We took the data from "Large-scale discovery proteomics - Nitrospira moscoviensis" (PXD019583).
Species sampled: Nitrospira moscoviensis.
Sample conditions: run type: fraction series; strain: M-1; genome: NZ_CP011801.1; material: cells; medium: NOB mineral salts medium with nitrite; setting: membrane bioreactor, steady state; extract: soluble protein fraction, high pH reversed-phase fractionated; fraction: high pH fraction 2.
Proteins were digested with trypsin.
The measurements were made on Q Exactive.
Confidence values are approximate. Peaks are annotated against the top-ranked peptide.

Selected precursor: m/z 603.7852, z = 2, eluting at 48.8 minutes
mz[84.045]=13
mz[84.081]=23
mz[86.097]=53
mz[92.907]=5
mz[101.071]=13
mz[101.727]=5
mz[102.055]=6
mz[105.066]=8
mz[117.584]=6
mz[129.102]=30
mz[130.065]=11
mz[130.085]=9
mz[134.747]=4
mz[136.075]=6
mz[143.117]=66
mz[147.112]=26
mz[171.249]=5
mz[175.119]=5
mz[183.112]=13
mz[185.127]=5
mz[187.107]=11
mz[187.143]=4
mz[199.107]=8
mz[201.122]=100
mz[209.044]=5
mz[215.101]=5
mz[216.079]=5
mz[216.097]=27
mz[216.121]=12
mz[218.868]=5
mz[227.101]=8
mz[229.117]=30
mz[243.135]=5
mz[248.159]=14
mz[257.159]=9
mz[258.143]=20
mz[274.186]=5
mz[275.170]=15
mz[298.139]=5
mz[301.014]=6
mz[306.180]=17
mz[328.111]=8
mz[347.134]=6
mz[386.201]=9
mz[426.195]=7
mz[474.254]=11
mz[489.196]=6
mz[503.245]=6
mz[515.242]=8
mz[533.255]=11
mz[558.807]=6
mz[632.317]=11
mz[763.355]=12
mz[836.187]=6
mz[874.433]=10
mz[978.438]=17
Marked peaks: immonium E-H2O = 84.045, immonium K-NH3 = 84.081, immonium L/I = 86.097, immonium Q = 101.071, immonium E = 102.055, y1-H2O = 129.102, y1-NH3 = 130.085, y1 = 147.112, a2 = 201.122, int SQ = 216.097, b2 = 229.117, y2-H2O = 257.159, y2-NH3 = 258.143, y2 = 275.170, b3-H2O = 298.139, int SQM = 347.134, y3-H2O = 386.201, b4-H2O = 426.195, int MVEE = 489.196, y4-H2O = 515.242, y4 = 533.255, y5 = 632.317, y6 = 763.355, y8 = 978.438
Matches:
* DLSQMVEEQK, probability 99%
Molecular formula: C49H83N13O20S | Monoisotopic mass: 1205.5598 Da | Matched intensity: 61% | Protein: Sigma-54 dependent transcriptional regulator (NITMOv2_0015, A0A0K2G6I8) | Taxon: Nitrospira moscoviensis | Measured neutral mass: 1205.556 Da | Order not shown by the fragments: D1-L2, S3-Q4